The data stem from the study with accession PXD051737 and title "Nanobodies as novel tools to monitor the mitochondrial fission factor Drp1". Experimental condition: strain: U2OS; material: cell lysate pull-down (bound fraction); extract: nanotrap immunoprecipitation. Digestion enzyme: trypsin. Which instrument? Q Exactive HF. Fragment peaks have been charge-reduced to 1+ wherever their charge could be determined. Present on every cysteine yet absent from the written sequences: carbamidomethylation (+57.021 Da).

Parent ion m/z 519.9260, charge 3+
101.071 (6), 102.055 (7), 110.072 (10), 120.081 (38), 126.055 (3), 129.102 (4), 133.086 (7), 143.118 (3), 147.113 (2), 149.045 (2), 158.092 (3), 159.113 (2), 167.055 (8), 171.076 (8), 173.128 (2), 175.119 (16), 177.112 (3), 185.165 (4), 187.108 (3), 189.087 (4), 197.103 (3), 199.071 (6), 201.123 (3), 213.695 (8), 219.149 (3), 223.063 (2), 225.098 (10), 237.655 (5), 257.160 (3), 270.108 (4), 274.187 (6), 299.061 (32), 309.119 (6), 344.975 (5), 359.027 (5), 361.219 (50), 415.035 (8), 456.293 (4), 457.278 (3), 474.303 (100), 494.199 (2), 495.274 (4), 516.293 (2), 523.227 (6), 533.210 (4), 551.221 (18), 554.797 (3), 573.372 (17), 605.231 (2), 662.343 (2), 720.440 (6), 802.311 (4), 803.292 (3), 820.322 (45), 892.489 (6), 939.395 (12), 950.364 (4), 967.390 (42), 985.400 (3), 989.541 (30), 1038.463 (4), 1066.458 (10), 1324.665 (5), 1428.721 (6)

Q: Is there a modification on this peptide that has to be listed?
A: No modification to report.

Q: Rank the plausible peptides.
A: ESQSHPGDFVLSVR
Confidence: 0.99

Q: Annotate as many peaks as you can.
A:
y1	175.12
y2	274.19
y3	361.22
y4	474.30
y4^2+	237.66
y5	573.37
y6	720.44
y8	892.49
y9	989.54
y9^2+	495.27
y13	1428.72
b9	985.40
y1-NH3	158.09
y2-NH3	257.16
y4-H2O	456.29
y4-NH3	457.28
y10-H2O^2+	554.80
y12-NH3	1324.67
y12-H2O^2+	662.34
b2-H2O	199.07
b5-H2O	551.22
b8-H2O	820.32
b9-H2O	967.39
b10-H2O	1066.46
a1	102.06
a2	189.09
internal SV-CO	159.11
internal LS-CO	173.13
internal SV	187.11
internal SH-CO	197.10
internal LS	201.12
internal SH	225.10
internal PGD	270.11
immonium Q	101.07
immonium H	110.07
immonium F	120.08

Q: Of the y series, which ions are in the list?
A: y1, y2, y3, y4, y5, y6, y8, y9 and y13.

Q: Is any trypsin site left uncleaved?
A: The peptide contains none.

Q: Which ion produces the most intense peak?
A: The ion at m/z 474.303 is y4, corresponding to the last 4 residues (LSVR), charge 1+.